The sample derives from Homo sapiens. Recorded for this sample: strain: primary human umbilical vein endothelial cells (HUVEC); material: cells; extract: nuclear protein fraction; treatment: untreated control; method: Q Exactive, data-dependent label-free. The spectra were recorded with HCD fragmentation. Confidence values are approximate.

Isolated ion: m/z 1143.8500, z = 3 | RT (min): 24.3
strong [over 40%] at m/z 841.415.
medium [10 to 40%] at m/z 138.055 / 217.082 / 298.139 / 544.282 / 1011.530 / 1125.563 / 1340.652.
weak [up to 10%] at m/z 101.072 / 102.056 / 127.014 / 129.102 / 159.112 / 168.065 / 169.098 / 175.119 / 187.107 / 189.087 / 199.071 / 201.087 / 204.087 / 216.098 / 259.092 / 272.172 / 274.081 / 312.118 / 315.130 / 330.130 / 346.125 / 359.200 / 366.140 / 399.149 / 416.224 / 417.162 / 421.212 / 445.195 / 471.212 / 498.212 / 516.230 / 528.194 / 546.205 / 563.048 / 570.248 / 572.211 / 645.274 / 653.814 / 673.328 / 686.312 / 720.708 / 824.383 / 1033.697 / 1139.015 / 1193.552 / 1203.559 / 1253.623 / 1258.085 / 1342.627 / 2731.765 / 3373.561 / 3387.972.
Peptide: SEEAESQQQWDTSK(ac)GEQVSQNGLPAEQGSPR 99%
PTMs: acetylation on K14
Mass error: -2.1 ppm
Cleavages seen: 15 of 30
Measured neutral mass: 3428.528 Da
Order taken from the database: S1-E2, S6-V18, G22-L23, P24-A25
Identified fragments: 175.119 = y1, 272.172 = y2, 359.200 = y3, 416.224 = y4, 544.282 = y5, 673.328 = y6, 841.415 = y8, 421.212 = y8²⁺, 1011.530 = y10, 1125.563 = y11, 1253.623 = y12, 1340.652 = y13, 217.082 = b2, 346.125 = b3, 417.162 = b4, 546.205 = b5, 824.383 = y8-NH3, 199.071 = b2-H2O, 399.149 = b4-H2O, 528.194 = b5-H2O, 189.087 = a2, 159.112 = internal VS-CO, 169.098 = internal PA, 187.107 = internal VS, 201.087 = internal EA, 216.098 = internal SQ, 259.092 = internal EE, 298.139 = internal PAE, 312.118 = internal EEA-H2O, 315.130 = internal GEQ, 330.130 = internal EEA, 570.248 = internal PAEQGS, 101.072 = Q immonium, 102.056 = E immonium